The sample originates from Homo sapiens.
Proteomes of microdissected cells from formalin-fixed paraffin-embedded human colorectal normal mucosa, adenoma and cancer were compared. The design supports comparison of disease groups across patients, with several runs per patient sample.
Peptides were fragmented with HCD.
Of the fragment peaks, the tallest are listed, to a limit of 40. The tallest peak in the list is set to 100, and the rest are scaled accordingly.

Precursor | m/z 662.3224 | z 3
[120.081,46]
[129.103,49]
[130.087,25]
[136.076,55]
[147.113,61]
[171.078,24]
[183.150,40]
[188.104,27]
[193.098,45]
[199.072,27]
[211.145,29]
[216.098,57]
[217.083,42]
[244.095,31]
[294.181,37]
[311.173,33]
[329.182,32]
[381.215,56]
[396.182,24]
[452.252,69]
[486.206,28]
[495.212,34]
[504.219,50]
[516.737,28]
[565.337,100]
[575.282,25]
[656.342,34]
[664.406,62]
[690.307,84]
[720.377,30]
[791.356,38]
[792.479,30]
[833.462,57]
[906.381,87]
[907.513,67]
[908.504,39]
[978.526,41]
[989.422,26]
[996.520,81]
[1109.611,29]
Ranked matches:
  SRETTDTDTADQVIASFK (99%)
Molecular formula: C82H133N23O34 | Calculated monoisotopic mass: 1983.9385 Da | Matched intensity: 60% | Measured neutral mass: 1983.945 Da | Order not fixed by the main ion series: S1-T5, A10-Q12
Fragment assignments: [(120.081, "imm(F)"), (129.103, "y1-H2O"), (130.087, "y1-NH3"), (147.113, "y1"), (199.072, "int. TD-H2O"), (216.098, "int. DQ-CO"), (217.083, "int. TD"), (244.095, "int. DQ"), (294.181, "y2"), (381.215, "y3"), (396.182, "b7 2+"), (452.252, "y4"), (495.212, "b9-H2O 2+"), (504.219, "b9 2+"), (565.337, "y5"), (575.282, "b5"), (664.406, "y6"), (690.307, "b6"), (791.356, "b7"), (906.381, "b8"), (978.526, "y9"), (989.422, "b9-H2O")]